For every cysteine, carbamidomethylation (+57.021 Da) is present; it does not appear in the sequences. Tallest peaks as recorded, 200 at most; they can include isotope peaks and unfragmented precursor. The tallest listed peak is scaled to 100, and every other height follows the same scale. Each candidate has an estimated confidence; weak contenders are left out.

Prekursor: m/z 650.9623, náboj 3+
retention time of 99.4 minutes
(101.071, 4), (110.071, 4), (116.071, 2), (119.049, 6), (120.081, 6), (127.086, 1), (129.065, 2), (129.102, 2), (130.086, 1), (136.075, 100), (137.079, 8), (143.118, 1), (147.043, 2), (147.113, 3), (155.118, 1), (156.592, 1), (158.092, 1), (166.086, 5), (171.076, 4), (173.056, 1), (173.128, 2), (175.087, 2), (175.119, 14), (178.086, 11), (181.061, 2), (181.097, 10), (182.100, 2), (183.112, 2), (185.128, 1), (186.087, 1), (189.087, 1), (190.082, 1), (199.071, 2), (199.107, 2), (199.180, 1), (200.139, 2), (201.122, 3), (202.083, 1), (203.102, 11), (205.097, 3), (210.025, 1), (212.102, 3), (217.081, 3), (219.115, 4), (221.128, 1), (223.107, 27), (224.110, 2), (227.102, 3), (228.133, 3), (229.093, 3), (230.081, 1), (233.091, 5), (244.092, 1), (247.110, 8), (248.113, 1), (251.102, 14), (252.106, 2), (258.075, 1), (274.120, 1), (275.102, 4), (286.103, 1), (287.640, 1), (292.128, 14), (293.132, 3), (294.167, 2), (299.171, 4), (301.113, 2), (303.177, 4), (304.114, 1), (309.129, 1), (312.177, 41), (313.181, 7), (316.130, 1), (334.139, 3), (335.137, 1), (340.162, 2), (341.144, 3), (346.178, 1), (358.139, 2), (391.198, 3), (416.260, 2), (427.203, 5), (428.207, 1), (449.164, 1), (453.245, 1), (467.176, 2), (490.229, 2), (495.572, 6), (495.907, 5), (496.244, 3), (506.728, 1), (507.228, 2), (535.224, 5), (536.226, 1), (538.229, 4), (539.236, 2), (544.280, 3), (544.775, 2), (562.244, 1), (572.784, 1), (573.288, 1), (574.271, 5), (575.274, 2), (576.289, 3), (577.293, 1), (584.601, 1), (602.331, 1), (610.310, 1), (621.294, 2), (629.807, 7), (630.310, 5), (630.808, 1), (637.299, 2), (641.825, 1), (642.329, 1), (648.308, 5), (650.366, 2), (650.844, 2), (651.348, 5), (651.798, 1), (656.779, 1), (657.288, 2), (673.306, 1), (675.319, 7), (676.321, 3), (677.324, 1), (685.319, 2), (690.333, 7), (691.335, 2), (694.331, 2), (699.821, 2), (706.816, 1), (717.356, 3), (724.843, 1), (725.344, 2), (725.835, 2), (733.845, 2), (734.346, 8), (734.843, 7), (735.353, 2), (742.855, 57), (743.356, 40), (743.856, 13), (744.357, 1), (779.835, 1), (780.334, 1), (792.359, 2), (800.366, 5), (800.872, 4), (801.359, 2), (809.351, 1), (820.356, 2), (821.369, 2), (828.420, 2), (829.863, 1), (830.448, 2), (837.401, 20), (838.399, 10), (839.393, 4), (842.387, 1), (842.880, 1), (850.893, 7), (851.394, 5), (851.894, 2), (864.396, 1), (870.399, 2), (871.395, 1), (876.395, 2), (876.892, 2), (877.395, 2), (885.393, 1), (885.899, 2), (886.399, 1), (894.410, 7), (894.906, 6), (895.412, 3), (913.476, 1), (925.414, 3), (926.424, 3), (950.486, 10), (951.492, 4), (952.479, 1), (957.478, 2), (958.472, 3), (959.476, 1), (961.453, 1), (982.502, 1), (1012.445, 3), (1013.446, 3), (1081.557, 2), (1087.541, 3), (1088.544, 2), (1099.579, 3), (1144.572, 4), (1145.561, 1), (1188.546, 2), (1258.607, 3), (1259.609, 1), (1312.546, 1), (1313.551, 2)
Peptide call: YSTDPENGHIFNCIQR (confidence 0.99)
Molecular formula: C83H123N25O28S
Taxon: Homo sapiens
Neutral mass: 1949.865 Da
Order taken from the database: none
Assigned peaks:
m/z 101.071: imm. Q
m/z 110.071: imm. H
m/z 120.081: imm. F
m/z 136.075: imm. Y
m/z 137.079: imm. Y M+1
m/z 158.092: y1-NH3
m/z 171.076: int. ST-H2O
m/z 175.119: y1
m/z 189.087: int. ST
m/z 199.071: int. TD-H2O
m/z 199.107: int. PE-CO
m/z 217.081: int. TD
m/z 223.107: a2
m/z 224.110: a2 M+1
m/z 227.102: int. PE
m/z 233.091: b2-H2O
m/z 244.092: int. EN
m/z 251.102: b2
m/z 252.106: b2 M+1
m/z 274.120: int. CI
m/z 286.103: int. STD-H2O
m/z 301.113: int. ENG
m/z 303.177: y2
m/z 304.114: int. STD
m/z 309.129: int. NGH
m/z 334.139: b3-H2O
m/z 341.144: int. PEN
m/z 416.260: y3
m/z 449.164: b4-H2O
m/z 467.176: b4
m/z 535.224: int. PENGH
m/z 536.226: int. PENGH M+1
m/z 544.280: y8 2+
m/z 572.784: y9 2+
m/z 573.288: y9 2+ M+1
m/z 576.289: y4
m/z 577.293: y4 M+1
m/z 621.294: y10-NH3 2+
m/z 629.807: y10 2+
m/z 630.310: y10 2+ M+1
m/z 630.808: y10 2+ M+2
m/z 648.308: int. PENGHI
m/z 673.306: y5-NH3
m/z 685.319: y11-H2O 2+
m/z 690.333: y5
m/z 691.335: y5 M+1
m/z 694.331: y11 2+
m/z 733.845: y12-H2O 2+
m/z 734.346: y12-NH3 2+
m/z 734.843: y12-NH3 2+ M+1
m/z 742.855: y12 2+
m/z 743.356: y12 2+ M+1
m/z 743.856: y12 2+ M+2
m/z 744.357: y12 2+ M+3
m/z 800.366: y13 2+
m/z 800.872: y13 2+ M+1
m/z 837.401: y6
m/z 838.399: y6 M+1
m/z 850.893: y14 2+
m/z 851.394: y14 2+ M+1
m/z 851.894: y14 2+ M+2
m/z 885.899: y15-NH3 2+
m/z 886.399: y15-NH3 2+ M+1
m/z 894.410: y15 2+
m/z 894.906: y15 2+ M+1
m/z 895.412: y15 2+ M+2
m/z 950.486: y7
m/z 951.492: y7 M+1
m/z 1087.541: y8
m/z 1088.544: y8 M+1
m/z 1144.572: y9
m/z 1258.607: y10
m/z 1259.609: y10 M+1

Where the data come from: The sample analysed here came from Homo sapiens. Recorded for this sample: material: colorectal tissue, microdissected cells (FFPE); clinical group: normal mucosa. Fragmentation by HCD.